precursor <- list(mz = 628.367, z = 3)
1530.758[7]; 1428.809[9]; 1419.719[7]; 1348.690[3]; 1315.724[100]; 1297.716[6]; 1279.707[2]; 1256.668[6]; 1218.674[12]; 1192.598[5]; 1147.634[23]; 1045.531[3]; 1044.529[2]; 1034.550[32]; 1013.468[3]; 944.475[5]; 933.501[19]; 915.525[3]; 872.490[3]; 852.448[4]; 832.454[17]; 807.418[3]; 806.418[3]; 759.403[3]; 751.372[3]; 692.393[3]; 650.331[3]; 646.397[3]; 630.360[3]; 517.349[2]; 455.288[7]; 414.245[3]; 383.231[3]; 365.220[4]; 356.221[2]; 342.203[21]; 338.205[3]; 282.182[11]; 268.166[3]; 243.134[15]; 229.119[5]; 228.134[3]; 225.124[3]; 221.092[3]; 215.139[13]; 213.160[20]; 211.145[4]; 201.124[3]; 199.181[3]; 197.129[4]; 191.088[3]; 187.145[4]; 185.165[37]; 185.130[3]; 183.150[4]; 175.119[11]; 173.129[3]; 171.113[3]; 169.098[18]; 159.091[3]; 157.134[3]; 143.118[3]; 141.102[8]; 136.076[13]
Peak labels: y1 = 175.119, y4 = 517.349, y7 = 832.454, y8 = 933.501, y9 = 1034.550, y10 = 1147.634, y11 = 1218.674, y12 = 1315.724, y13 = 1428.809, b2 = 213.160, b3 = 342.203, b4 = 455.288, y12-18 = 1297.716, a2 = 185.165, internal-PA-28 = 141.102, internal-AL-28 = 157.134, internal-PA = 169.098, internal-IP-28 = 183.150, internal-AL = 185.130, internal-LT-28 = 187.145, internal-LT-18 = 197.129, internal-VE-28 = 201.124, internal-IP = 211.145, internal-LT = 215.139, internal-EL-18 = 225.124, internal-VE = 229.119, internal-EL = 243.134, internal-IPA = 282.182, internal-ELI-18 = 338.205, internal-ELI = 356.221, internal-PALT = 383.231
Call: LVELIPALTTGEETIKR (prob. 99%)
Monoisotopic mass: 1882.0775 Da
Intensity explained: 78%
Order not fixed by the main ion series: L1-V2, G11-E13, T14-K16

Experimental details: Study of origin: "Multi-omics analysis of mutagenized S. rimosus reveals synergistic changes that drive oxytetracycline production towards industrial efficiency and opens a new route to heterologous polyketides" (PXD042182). The biological source of the sample is Streptomyces rimosus subsp. rimosus. The sample: material: cells. Protease for the digest: trypsin. The spectra were recorded on Q Exactive HF. Fragment m/z values are singly charged equivalents where a charge could be assigned, and as recorded otherwise.